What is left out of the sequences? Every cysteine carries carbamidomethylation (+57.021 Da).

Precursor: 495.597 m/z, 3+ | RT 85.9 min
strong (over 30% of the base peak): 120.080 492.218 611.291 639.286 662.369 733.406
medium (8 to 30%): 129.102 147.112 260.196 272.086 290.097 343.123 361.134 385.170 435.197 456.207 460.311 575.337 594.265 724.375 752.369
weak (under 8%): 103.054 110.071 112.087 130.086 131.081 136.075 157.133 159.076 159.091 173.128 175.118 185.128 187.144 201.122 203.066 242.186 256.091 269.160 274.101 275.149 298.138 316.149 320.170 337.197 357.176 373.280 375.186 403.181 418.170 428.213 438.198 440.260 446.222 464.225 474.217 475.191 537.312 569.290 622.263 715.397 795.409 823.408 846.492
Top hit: RYDGFLASDSIIK
Confidence in the match: 99%
PTMs: none | Calculated monoisotopic mass: 1483.7671 Da | Cleavages seen: 11 of 12 | Protein's organism: Mytilus edulis | Observed mass: 1483.769 Da | Residues whose order the peaks leave open: R1-Y2
Assignments: 112.087 (imm. R-NH3), 120.080 (imm. F), 129.102 (y(1)-H2O), 130.086 (y(1)-NH3), 131.081 (internal-AS-CO), 136.075 (imm. Y), 147.112 (y(1)), 157.133 (internal-LA-CO), 159.076 (internal-AS), 173.128 (internal-SI-CO), 185.128 (internal-LA), 187.144 (y(3)++), 201.122 (internal-SI), 203.066 (internal-SD), 242.186 (y(2)-H2O), 256.091 (internal-ASD-H2O), 260.196 (y(2)), 272.086 (internal-SDS-H2O), 274.101 (internal-ASD), 290.097 (internal-SDS), 298.138 (internal-DSI-H2O), 316.149 (internal-DSI), 320.170 (b(2)), 361.134 (internal-ASDS), 373.280 (y(3)), 403.181 (internal-SDSI), 418.170 (b(3)-NH3), 435.197 (b(3)), 460.311 (y(4)), 464.225 (a(4)), 475.191 (b(4)-NH3), 492.218 (b(4)), 575.337 (y(5)), 611.291 (a(5)), 622.263 (b(5)-NH3), 639.286 (b(5)), 662.369 (y(6)), 715.397 (y(7)-H2O), 724.375 (a(6)), 733.406 (y(7)), 752.369 (b(6)), 795.409 (a(7)), 823.408 (b(7)), 846.492 (y(8))

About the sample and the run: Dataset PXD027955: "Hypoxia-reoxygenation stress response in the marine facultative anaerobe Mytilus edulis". Organism(s): Mytilus edulis. Sample conditions: material: digestive gland mitochondria; extract: phosphoprotein enrichment; treatment: normoxic control. The enzyme used for digestion was trypsin. The spectra were recorded on Q Exactive.